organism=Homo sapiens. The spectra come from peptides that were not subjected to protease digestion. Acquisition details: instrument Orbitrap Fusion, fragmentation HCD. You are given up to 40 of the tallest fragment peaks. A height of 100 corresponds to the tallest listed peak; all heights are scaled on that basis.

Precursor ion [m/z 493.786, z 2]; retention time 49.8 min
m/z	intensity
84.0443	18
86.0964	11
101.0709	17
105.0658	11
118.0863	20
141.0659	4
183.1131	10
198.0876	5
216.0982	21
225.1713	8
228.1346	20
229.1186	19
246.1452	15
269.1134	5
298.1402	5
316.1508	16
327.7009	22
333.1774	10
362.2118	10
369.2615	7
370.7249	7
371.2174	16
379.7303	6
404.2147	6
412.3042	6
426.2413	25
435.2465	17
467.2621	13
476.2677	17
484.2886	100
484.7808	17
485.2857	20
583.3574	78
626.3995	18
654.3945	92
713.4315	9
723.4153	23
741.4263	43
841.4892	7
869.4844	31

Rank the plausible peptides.
* RIVDVASQV [confident, 99%]

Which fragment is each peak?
{"b4": 484.2886, "b6": 654.3945, "b5": 583.3574, "b7": 741.4263, "b8": 869.4844, "b8-H2O^2+": 426.2413, "b7-H2O": 723.4153, "b6^2+": 327.7009, "int SQ": 216.0982, "p-H2O^2+ isotope": 485.2857, "y1": 118.0863, "y2-H2O": 228.1346, "y2-NH3": 229.1186, "imm(Q-NH3)": 84.0443, "a6": 626.3995, "b8^2+": 435.2465, "p-H2O^2+": 484.7808, "imm(Q)": 101.0709, "b7^2+": 371.2174, "y3-NH3": 316.1508, "y2": 246.1452, "b4-NH3": 467.2621, "imm(L/I)": 86.0964, "y3": 333.1774, "b7-H2O^2+": 362.2118, "a7": 713.4315, "b3": 369.2615, "a8": 841.4892, "y4": 404.2147, "int SQ-H2O": 198.0876}